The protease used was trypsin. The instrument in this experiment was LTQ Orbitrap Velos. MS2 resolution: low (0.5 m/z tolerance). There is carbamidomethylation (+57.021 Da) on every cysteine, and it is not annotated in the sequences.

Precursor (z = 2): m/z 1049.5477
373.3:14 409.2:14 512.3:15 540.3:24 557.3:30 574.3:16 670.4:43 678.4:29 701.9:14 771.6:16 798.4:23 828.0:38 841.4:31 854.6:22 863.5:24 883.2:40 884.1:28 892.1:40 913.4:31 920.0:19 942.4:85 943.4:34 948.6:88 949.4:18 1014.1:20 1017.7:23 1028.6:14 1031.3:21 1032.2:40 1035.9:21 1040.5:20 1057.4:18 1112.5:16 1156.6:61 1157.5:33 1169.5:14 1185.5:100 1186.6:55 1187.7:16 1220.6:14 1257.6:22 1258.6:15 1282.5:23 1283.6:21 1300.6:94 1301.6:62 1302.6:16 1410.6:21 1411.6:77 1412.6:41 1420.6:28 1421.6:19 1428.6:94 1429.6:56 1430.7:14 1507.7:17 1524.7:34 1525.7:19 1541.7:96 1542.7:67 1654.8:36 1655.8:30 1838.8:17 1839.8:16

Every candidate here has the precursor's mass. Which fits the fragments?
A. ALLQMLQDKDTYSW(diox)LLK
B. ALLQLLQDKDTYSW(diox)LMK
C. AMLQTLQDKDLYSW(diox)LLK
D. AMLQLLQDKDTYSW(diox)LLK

AMLQLLQDKDTYSW(diox)LLK, option D.

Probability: 90%
What each peak is:
- y3+, 373.3
- b5-NH3+, 540.3
- b5+, 557.3
- y4-NH3+, 574.3
- b6+, 670.4
- y5+, 678.4
- y12++, 771.6
- b7+, 798.4
- y13++, 828.0
- y6+, 841.4
- b14++, 863.5
- y14++, 892.1
- b8+, 913.4
- b15++, 920.0
- y7+, 942.4
- y7+ isotope, 943.4
- y15++, 948.6
- y16++, 1014.1
- prec-H2O++, 1040.5
- y8+, 1057.4
- b10+, 1156.6
- b10+ isotope, 1157.5
- y9+, 1185.5
- y9+ isotope, 1186.6
- b11+, 1257.6
- b11+ isotope, 1258.6
- y10-H2O+, 1282.5
- y10+, 1300.6
- y10+ isotope, 1301.6
- y11-H2O+, 1410.6
- y11-NH3+, 1411.6
- y11-NH3+ isotope, 1412.6
- b12+, 1420.6
- b12+ isotope, 1421.6
- y11+, 1428.6
- y11+ isotope, 1429.6
- b13+, 1507.7
- y12-NH3+, 1524.7
- y12-NH3+ isotope, 1525.7
- y12+, 1541.7
- y12+ isotope, 1542.7
- y13+, 1654.8
- y13+ isotope, 1655.8
- b15+, 1838.8
- b15+ isotope, 1839.8